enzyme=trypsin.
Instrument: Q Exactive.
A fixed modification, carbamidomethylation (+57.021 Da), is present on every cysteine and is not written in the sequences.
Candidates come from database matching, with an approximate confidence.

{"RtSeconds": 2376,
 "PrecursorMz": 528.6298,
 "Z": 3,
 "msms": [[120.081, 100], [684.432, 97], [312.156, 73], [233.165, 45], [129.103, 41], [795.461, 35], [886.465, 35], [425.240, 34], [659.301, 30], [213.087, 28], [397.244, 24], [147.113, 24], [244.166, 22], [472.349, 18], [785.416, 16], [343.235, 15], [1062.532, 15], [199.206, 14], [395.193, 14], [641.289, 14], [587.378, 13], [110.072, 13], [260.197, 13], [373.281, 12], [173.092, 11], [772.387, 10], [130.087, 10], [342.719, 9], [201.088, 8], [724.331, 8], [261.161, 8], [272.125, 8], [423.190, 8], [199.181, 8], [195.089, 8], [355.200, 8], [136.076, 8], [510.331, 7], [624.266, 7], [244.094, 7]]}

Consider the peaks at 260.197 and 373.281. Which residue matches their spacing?
The observed gap, 113.084, agrees with the residue mass of leucine or isoleucine (L/I), 113.084.

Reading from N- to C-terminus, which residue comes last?
Lysine [K].

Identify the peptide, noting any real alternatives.
AEKNESLQPDVILK (99%)

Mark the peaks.
147.113 [y1] | 260.197 [y2] | 373.281 [y3] | 472.349 [y4] | 587.378 [y5] | 684.432 [y6] | 342.719 [y6++] | 201.088 [b2] | 659.301 [b6] | 772.387 [b7] | 129.103 [y1-H2O] | 130.087 [y1-NH3] | 795.461 [y7-NH3] | 312.156 [b3-NH3] | 641.289 [b6-H2O] | 173.092 [a2] | 213.087 [int(PD)] | 244.094 [int(NE)] | 425.240 [int(PDVI)]

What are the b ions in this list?
b2, b6 and b7.